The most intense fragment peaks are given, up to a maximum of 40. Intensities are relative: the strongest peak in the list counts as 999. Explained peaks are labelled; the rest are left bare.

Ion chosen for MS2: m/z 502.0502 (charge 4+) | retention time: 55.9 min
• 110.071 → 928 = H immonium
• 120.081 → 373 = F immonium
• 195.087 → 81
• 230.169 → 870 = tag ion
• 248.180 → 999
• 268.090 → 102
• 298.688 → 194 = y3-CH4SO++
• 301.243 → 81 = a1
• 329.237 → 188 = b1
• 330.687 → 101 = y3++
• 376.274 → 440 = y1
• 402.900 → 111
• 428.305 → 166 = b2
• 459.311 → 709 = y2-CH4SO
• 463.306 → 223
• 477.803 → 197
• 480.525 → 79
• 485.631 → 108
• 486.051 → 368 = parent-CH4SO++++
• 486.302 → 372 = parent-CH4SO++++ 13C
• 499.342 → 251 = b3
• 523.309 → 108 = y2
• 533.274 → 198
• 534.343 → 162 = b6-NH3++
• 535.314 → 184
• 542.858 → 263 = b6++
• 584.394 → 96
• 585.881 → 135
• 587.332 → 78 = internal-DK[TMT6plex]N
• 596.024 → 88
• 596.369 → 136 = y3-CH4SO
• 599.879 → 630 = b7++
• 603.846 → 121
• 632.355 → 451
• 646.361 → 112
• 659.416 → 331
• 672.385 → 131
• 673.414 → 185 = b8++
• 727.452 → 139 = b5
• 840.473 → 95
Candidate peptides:
1. [TMT6plex]-VVALDK[TMT6plex]NFHM[Oxidation]K[TMT6plex]	0.99
PTMs: a TMT 6/10/11-plex tag on the N-terminus, a TMT 6/10/11-plex tag on K6, oxidation on M10 and a TMT 6/10/11-plex tag on K11; Formula: C83[13C]12H156N19[15N]3O22S; Precursor error: -4.1 ppm; Bond coverage: 9 of 10; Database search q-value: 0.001; Protein's organism: Mus musculus; Measured neutral mass: 2004.172 Da

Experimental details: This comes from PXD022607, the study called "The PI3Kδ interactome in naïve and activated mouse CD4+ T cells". Organism: Mus musculus. Sample details: material: CD4+ T cell blasts; extract: streptavidin affinity purification; mixed: p110δ-AviTag vs control pull-down, unstimulated vs TCR-stimulated. Digestion of the proteins employed trypsin. Precursors were fragmented using HCD; instrument: Q Exactive Plus.